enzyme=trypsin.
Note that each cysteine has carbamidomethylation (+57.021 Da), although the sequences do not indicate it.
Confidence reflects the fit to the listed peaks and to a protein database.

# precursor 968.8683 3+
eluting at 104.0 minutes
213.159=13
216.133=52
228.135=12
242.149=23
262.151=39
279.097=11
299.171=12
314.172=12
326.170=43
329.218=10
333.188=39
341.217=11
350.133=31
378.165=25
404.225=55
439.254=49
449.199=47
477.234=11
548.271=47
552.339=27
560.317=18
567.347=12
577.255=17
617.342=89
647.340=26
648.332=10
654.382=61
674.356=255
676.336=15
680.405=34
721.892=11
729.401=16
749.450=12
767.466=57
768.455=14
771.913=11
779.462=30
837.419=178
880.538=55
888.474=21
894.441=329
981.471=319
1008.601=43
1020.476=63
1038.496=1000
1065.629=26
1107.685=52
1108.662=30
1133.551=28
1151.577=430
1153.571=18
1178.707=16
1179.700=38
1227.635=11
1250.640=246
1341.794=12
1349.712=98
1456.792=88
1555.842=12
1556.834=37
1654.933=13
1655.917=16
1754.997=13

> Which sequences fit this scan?
ISKPVELIQVAYDVVVIGSGYGGGVAASR
Conf.: 99%

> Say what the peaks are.
m/z 1038.50: y12
m/z 1151.58: y13
m/z 894.44: y10
m/z 981.47: y11
m/z 674.36: y8
m/z 1250.64: y14
m/z 837.42: y9
m/z 1349.71: y15
m/z 617.34: y7
m/z 1456.79: b13
m/z 1020.48: y12-H2O
m/z 654.38: b6
m/z 767.47: b7
m/z 404.23: y4
m/z 1107.69: b10
m/z 216.13: internal SK
m/z 439.25: internal PVEL
m/z 449.20: internal VAYD
m/z 1008.60: b9
m/z 326.17: internal PVE
m/z 333.19: y3
m/z 262.15: y2
m/z 350.13: internal AYD
m/z 552.34: internal PVELI
m/z 378.17: internal YDV
m/z 242.15: internal IQ
m/z 560.32: y6
m/z 1178.71: b11
m/z 1654.93: b15
m/z 213.16: internal VI
m/z 299.17: internal QVA
m/z 749.45: b7-H2O
m/z 228.14: internal QV
m/z 314.17: internal DVV
m/z 279.10: internal YD
m/z 341.22: internal IQV
m/z 477.23: internal YDVV
m/z 329.22: b3